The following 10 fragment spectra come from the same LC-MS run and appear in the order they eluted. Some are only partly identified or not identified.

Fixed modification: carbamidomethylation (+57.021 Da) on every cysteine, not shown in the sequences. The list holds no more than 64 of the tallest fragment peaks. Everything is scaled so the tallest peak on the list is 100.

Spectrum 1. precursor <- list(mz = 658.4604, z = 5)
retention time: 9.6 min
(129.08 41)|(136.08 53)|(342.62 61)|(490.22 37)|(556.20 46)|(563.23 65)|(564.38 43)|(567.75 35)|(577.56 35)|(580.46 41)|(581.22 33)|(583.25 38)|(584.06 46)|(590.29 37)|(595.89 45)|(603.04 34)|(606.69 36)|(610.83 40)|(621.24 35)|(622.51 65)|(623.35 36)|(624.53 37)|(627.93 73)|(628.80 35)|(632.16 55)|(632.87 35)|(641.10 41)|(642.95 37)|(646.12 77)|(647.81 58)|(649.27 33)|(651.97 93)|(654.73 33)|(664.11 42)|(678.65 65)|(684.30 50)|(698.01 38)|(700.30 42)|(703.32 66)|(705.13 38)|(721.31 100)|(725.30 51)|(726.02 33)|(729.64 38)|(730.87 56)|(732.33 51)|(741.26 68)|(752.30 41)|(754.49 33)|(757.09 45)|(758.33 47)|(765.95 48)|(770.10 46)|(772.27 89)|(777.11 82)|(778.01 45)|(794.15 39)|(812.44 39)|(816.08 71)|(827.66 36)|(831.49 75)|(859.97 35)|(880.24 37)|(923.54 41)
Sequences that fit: no peptide assigned
Observed mass: 3287.266 Da

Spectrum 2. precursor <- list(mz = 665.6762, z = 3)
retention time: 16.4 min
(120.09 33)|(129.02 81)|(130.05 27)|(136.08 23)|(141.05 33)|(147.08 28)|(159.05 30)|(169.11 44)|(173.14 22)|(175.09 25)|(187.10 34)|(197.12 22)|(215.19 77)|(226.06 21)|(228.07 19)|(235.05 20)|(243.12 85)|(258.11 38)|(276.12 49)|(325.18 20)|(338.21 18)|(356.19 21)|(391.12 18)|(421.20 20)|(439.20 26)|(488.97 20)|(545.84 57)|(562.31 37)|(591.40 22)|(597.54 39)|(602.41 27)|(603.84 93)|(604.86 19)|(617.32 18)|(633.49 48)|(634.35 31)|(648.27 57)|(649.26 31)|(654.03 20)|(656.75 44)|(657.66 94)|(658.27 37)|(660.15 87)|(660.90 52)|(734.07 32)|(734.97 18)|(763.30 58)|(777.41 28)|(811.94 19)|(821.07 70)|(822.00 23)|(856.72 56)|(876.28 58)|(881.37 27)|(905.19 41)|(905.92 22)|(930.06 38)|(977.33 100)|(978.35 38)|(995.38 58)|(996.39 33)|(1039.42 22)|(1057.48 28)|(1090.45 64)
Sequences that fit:
1) GEPASSFPVKPTHTVMGPR - 95%
Chemical formula: C88H139N25O26S | Mass error: +1.2 ppm | Intensity explained: 25% | Bond coverage: 8 of 18 | From protein: Collagen alpha-1(IV) chain (Col4a1, P08120) | Organism: Drosophila melanogaster | Observed mass: 1994.007 Da
Peak identities: 603.84: y17+++, 821.07: y15++, 995.38: y9, 856.72: y16++, 905.19: y17++, 562.31: y10++, 187.10: b2, 996.39: y9 M+1, 120.09: immonium F, 734.07: y13++, 159.05: a2, 777.41: y14++, 881.37: y8-NH3, 175.09: y1, 811.94: y15-H2O++

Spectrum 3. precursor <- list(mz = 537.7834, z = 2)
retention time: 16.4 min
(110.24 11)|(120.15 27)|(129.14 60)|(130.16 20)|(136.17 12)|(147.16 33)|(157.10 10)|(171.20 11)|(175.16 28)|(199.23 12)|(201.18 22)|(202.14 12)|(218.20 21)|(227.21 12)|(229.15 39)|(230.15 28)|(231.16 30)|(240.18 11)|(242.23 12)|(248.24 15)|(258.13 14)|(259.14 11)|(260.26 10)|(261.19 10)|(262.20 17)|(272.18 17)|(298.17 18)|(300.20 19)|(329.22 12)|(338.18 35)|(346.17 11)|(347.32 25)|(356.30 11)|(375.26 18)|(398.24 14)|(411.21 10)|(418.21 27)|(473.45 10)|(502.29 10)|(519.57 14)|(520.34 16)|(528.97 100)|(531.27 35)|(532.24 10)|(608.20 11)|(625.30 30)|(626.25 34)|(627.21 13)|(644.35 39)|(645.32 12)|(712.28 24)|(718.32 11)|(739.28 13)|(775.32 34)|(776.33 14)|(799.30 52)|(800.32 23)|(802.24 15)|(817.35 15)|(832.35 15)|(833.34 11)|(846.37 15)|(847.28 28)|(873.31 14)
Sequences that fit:
1) GGNAMIIAEAK - 99%
Chemical formula: C45H79N13O15S | Mass error: -1.6 ppm | Intensity explained: 40% | Bond coverage: 8 of 10 | Observed mass: 1073.552 Da
Peak identities: 528.97: precursor-H2O++, 129.14: y1-H2O, 229.15: b3, 644.35: y6, 531.27: y5, 775.32: y7, 147.16: y1, 418.21: y4, 347.32: y3, 201.18: a3 or y2-NH3, 218.20: y2, 300.20: b4, 272.18: a4, 846.37: y8, 776.33: y7 M+1, 645.32: y6 M+1, 329.22: y3-H2O, 532.24: y5 M+1

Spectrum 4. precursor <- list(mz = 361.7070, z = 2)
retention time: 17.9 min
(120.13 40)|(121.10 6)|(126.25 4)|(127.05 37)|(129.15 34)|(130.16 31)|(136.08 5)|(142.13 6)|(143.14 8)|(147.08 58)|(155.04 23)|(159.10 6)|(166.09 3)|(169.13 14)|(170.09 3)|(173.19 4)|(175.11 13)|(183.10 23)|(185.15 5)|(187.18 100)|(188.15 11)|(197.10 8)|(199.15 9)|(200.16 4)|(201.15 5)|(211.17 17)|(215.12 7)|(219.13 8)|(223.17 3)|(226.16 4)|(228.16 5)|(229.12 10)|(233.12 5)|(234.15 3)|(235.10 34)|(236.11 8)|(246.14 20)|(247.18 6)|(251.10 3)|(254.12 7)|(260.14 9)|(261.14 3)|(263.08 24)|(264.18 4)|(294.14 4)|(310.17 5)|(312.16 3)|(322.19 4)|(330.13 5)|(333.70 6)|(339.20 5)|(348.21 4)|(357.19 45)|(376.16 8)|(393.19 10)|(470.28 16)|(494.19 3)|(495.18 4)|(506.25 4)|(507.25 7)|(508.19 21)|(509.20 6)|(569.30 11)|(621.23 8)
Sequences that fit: unassigned
Observed mass: 721.399 Da

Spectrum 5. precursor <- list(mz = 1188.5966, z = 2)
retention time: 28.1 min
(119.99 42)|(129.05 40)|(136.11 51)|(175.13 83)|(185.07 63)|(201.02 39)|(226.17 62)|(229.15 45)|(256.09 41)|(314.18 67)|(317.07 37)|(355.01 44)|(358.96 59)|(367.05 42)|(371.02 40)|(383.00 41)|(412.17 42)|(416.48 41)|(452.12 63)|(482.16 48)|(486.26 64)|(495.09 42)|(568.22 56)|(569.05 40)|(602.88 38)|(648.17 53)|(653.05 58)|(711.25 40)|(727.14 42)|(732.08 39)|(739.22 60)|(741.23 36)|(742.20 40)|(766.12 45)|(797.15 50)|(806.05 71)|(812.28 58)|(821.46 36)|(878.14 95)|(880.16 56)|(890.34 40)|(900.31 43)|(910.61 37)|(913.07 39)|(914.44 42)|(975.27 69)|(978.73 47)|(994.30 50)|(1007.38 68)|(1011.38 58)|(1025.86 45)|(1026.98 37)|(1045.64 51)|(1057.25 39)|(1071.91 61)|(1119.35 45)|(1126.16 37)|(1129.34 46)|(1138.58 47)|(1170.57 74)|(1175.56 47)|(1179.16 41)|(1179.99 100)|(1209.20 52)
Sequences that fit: not identified
Observed mass: 2375.179 Da

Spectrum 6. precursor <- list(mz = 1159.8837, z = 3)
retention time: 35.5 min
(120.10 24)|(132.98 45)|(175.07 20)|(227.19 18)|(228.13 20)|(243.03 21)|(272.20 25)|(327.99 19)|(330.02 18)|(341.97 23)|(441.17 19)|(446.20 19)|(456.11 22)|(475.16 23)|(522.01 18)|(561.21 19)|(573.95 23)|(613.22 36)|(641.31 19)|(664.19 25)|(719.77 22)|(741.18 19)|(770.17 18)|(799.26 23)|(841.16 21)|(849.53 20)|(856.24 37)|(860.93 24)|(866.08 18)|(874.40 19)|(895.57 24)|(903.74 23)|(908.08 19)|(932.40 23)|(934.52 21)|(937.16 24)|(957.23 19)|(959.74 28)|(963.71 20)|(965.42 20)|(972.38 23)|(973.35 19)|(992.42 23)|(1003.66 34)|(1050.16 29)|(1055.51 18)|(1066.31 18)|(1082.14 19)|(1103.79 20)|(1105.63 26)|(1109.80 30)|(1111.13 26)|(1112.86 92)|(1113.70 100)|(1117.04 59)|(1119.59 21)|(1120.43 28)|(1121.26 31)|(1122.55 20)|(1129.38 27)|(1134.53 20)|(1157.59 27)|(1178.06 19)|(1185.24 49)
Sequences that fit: unknown
Observed mass: 3476.629 Da

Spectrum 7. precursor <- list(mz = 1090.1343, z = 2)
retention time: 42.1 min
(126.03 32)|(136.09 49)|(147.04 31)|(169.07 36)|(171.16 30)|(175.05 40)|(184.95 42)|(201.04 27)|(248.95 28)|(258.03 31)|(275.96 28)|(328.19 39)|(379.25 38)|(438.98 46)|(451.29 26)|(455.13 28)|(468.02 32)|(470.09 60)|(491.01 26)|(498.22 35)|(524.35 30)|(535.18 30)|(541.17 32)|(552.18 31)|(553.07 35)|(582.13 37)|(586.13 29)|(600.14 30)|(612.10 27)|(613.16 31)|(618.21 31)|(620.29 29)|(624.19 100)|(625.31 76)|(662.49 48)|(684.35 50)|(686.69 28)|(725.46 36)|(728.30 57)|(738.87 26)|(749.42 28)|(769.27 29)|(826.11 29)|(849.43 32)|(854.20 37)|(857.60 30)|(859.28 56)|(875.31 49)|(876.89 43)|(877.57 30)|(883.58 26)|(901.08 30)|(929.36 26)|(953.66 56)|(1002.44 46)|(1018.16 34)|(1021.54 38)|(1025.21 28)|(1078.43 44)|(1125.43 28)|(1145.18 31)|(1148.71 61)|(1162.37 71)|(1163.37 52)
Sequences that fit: no reliable match
Observed mass: 2178.254 Da

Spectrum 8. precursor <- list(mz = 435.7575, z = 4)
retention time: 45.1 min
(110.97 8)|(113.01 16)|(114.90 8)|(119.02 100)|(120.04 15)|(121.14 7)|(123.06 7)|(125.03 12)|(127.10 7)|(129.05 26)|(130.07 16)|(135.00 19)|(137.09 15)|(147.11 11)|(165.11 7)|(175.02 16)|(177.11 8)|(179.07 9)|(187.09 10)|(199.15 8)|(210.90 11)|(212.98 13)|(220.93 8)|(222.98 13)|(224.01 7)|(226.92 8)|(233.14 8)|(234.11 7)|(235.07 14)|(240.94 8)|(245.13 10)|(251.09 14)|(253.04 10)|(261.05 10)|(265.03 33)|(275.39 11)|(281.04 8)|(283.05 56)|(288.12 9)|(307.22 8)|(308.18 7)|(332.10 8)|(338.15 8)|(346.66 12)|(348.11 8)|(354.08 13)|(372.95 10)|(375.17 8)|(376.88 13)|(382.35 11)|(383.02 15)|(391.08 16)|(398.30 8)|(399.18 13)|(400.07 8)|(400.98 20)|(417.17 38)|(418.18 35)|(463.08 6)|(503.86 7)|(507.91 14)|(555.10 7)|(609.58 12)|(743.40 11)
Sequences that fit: unassigned
Observed mass: 1739.001 Da

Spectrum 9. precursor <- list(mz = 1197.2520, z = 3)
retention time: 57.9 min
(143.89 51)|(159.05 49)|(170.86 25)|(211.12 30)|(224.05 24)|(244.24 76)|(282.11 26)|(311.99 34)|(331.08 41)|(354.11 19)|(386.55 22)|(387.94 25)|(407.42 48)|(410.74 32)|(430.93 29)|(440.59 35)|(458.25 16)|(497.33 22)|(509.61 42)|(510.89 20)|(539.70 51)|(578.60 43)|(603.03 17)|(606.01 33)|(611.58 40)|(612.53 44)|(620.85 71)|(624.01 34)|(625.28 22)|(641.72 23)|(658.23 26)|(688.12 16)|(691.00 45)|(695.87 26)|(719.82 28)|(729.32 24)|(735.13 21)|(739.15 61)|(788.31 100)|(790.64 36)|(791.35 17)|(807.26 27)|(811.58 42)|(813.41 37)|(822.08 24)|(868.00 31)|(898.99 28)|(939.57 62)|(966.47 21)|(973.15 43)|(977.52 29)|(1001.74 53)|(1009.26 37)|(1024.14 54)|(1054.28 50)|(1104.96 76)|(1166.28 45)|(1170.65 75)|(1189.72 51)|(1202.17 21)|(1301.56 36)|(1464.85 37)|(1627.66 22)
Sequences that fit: none found
Observed mass: 3588.734 Da

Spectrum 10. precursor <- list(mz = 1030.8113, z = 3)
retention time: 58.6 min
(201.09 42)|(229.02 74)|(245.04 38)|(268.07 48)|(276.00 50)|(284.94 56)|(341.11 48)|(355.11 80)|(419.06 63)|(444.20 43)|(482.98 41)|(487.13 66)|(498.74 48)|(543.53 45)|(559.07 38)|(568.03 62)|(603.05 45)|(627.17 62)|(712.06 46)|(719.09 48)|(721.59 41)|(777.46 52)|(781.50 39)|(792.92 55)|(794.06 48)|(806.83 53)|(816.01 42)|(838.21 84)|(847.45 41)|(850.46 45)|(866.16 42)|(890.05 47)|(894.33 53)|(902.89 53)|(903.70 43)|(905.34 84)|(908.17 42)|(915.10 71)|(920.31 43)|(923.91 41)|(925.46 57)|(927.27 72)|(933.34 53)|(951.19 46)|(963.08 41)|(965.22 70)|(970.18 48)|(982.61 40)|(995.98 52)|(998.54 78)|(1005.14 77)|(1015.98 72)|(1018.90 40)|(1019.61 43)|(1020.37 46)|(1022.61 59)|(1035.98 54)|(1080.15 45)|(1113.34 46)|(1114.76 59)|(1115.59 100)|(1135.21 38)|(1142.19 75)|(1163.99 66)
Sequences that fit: no confident match
Observed mass: 3089.412 Da

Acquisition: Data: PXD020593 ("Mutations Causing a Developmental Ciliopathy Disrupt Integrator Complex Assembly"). The study's record names Drosophila melanogaster and Homo sapiens. Experimental condition: strain: S2. Protease used: trypsin. Recorded on Orbitrap Fusion. Expect fragment mass errors of up to 0.5 m/z.